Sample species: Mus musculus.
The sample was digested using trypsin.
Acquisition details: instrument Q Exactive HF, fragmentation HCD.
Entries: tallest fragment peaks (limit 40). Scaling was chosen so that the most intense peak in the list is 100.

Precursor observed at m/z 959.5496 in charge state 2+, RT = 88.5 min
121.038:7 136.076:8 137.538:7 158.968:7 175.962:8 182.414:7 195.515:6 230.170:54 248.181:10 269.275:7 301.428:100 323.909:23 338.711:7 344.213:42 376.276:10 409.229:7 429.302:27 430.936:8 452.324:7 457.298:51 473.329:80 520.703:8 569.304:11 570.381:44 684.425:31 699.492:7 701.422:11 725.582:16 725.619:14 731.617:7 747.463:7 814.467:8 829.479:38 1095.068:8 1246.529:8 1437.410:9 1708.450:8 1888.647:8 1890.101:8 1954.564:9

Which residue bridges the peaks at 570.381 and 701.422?
It works out to 131.041, which fits methionine (M) (residue mass 131.040).

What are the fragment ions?
376.276 [y1 +K(+229.16)]; 473.329 [y2 +P]; 684.425 [y4 +PN]; 344.213 [b1 +(+229.16)-N]; 457.298 [b2 +I]; 570.381 [b3 +L]; 701.422 [b4 +M]; 829.479 [b5 +Q]; 429.302 [a2]; 136.076 [imm. Y]; 230.170 [cleaved tag]

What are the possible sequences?
1. (+229.16)-NILMQLYEPNPK(+229.16)	99%